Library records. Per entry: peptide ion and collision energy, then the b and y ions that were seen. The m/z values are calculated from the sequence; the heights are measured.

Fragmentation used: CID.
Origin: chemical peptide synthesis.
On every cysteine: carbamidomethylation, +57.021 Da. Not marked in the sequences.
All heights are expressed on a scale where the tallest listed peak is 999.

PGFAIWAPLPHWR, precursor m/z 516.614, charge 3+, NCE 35
155.081	20	b2
175.119	10	y1
249.632	20	y3++
298.159	270	y4++
302.150	70	b3
354.701	20	y5++
361.198	70	y2
373.187	180	b4
403.227	629	y6++
438.746	420	y7++
486.271	300	b5
498.257	290	y3
531.785	200	y8++
588.327	190	y9++
594.322	50	b11++
595.310	999	y4
623.846	160	y10++
672.350	320	b6
687.361	20	b12++
697.380	210	y11++
708.394	80	y5
725.891	160	y12++
743.388	569	b7
805.447	729	y6
840.440	20	b8
876.484	70	y7
953.524	70	b9
1062.563	10	y8

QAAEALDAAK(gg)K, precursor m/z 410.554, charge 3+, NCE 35
147.113	120	y1
200.103	30	b2
230.648	90	y3++
266.166	410	y4++
271.140	150	b3
323.680	969	y5++
380.222	360	y6++
389.251	689	y2
400.183	100	b4
415.740	150	y7++
460.288	999	y3
471.220	539	b5
480.261	230	y8++
515.780	270	y9++
531.325	559	y4
542.275	190	b10++
551.299	170	y10++
584.304	260	b6
646.352	589	y5
699.331	330	b7
770.368	50	b8
841.405	10	b9

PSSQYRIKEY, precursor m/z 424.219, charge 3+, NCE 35
182.081	150	y1
185.092	60	b2
311.124	30	y2
354.706	30	y5++
360.177	40	b6++
400.183	20	b4
416.719	20	b7++
436.237	20	y6++
439.219	30	y3
480.767	140	b8++
500.267	40	y7++
543.783	739	y8++
545.288	180	b9++
552.303	30	y4
563.246	10	b5
587.299	999	y9++
708.404	10	y5
832.431	20	b7
871.467	20	y6

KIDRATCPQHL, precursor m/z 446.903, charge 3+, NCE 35
132.102	10	y1
247.640	20	y4++
269.161	120	y2
327.655	10	y5++
343.203	10	b6++
357.213	10	b3
423.219	50	b7++
471.745	70	b8++
491.748	80	y8++
494.272	130	y4
513.314	40	b4
535.774	180	b9++
549.261	759	y9++
604.304	430	b10++
605.803	999	y10++
654.303	20	y5
942.483	30	b8

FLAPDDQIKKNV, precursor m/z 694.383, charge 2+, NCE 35
232.129	40	y2
261.160	220	b2
332.197	130	b3
360.224	70	y3
422.748	50	y7++
480.261	50	y8++
488.319	100	y4
514.774	50	b9++
528.788	999	y9++
544.277	40	b5
564.306	889	y10++
578.822	30	b10++
601.403	30	y5
620.848	70	y11++
635.843	270	b11++
659.304	80	b6
729.462	100	y6
787.362	10	b7
844.489	150	y7
900.446	60	b8
959.516	30	y8
1028.541	40	b9
1056.568	450	y9
1127.605	120	y10
1156.636	90	b10

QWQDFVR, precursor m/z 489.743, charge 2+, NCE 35
175.119	555	y1
274.187	666	y2
315.145	111	b2
332.674	222	y5++
421.256	444	y3
536.283	999	y4
664.341	444	y5